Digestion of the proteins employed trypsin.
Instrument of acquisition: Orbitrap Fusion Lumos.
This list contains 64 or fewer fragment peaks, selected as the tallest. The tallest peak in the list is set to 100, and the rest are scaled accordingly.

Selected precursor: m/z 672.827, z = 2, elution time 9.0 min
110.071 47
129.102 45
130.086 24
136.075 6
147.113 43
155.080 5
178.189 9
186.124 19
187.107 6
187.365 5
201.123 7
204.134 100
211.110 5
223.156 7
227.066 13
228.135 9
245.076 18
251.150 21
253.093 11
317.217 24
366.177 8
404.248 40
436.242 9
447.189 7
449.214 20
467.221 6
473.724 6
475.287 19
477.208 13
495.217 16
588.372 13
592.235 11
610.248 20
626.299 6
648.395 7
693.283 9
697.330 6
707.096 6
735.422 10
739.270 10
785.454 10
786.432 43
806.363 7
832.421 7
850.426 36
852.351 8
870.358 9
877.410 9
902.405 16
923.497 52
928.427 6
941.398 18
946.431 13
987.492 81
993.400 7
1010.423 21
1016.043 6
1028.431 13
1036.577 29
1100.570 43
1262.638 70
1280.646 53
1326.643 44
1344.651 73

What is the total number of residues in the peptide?
It contains 12 residues.

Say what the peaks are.
y1 +K = 147.11; y2 +G = 204.13; y3 +L = 317.22; y4 +S = 404.25; y5 +A = 475.29; y6 +L = 588.37; y8 +DM(ox) = 850.43; y9 +H = 987.49; y10 +L = 1100.57; b2 +ED = 245.08; b4 +LH = 495.22; b5 +D = 610.25; b7 +M(ox)L = 870.36; b8 +A = 941.40; b9 +S = 1028.43; y1-H2O = 129.10; y1-NH3 = 130.09; y2-H2O = 186.12; y2-NH3 = 187.11; y8-CH4SO = 786.43; y8-H2O = 832.42; y9-CH4SO = 923.50; y10-CH4SO = 1036.58; b2-H2O = 227.07; b4-H2O = 477.21; b5-H2O = 592.24; b6-CH4SO = 693.28; b6-H2O = 739.27; b7-CH4SO = 806.36; b7-H2O = 852.35; b9-H2O = 1010.42; a4 = 467.22; int. SL = 201.12; int. LH-CO = 223.16; int. LH = 251.15; int. HD = 253.09; int. DLH = 366.18; int. DM(ox)LA = 447.19; imm. H = 110.07

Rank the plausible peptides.
EDLHDM(ox)LASLGK - very high

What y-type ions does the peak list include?
y1, y2, y3, y4, y5, y6, y8, y9 and y10.

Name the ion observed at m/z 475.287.
The annotation at m/z 475.287 is y5, which stands for the last 5 residues (ASLGK), charge 1+.

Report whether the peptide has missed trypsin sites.
No missed sites.